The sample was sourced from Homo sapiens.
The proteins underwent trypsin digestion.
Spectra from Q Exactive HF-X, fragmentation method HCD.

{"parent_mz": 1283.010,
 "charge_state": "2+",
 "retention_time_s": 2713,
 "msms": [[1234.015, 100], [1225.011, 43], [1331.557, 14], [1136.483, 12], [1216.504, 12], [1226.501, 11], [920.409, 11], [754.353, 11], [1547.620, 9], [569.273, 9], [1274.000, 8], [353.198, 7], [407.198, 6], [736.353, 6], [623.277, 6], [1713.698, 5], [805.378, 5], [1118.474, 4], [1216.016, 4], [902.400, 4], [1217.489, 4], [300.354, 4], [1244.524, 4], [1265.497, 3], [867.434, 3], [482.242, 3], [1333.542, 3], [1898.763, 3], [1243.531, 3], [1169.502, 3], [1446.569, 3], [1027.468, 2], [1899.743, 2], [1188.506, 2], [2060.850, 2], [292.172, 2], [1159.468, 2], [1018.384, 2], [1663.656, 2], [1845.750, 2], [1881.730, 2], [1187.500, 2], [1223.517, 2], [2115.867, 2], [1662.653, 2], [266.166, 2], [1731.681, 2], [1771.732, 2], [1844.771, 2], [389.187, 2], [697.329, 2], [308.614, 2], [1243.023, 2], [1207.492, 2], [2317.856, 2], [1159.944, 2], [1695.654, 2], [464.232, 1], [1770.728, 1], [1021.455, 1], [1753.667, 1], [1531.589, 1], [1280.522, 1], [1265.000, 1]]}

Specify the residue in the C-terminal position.
K (lysine).

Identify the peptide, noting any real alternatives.
ER(+6.02)DSELS(+79.97)DTDSGC(+57.02)C(+57.02)LGQSESDK(+4.03) [very high]

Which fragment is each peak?
266.166 (y2), 292.172 (b2), 353.198 (y3), 389.187 (b3-H2O), 407.198 (b3), 464.232 (y4-H2O), 482.242 (y4), 569.273 (y5), 623.277 (b5), 697.329 (y6), 736.353 (b6), 754.353 (y7), 805.378 (b7-H3PO4), 867.434 (y8), 920.409 (b8-H3PO4), 1018.384 (b8), 1021.455 (b9-H3PO4), 1027.468 (y9), 1136.483 (b10-H3PO4), 1169.502 (y10-H2O), 1187.500 (y10), 1188.506 (y10 isotope), 1223.517 (b11-H3PO4), 1226.501 (y11-H2O), 1234.015 (prec-H3PO4 2+), 1244.524 (y11), 1274.000 (prec-H2O 2+), 1280.522 (b12-H3PO4), 1331.557 (y12), 1446.569 (y13), 1547.620 (y14), 1662.653 (y15), 1663.656 (y15 isotope), 1713.698 (b15-H3PO4), 1731.681 (y16-H3PO4), 1770.728 (b16-H3PO4), 1771.732 (b16-H3PO4 isotope), 1844.771 (y17-H3PO4), 1898.763 (b17-H3PO4), 2060.850 (y19-H3PO4)

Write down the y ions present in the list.
y2, y3, y4, y5, y6, y7, y8, y9, y10, y11, y12, y13, y14 and y15.

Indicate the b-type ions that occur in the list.
b2, b3, b5, b6 and b8.

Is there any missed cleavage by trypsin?
Count: 0.

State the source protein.
E3 ubiquitin-protein ligase UHRF1 (UHRF1, Q96T88), residues 85 to 106.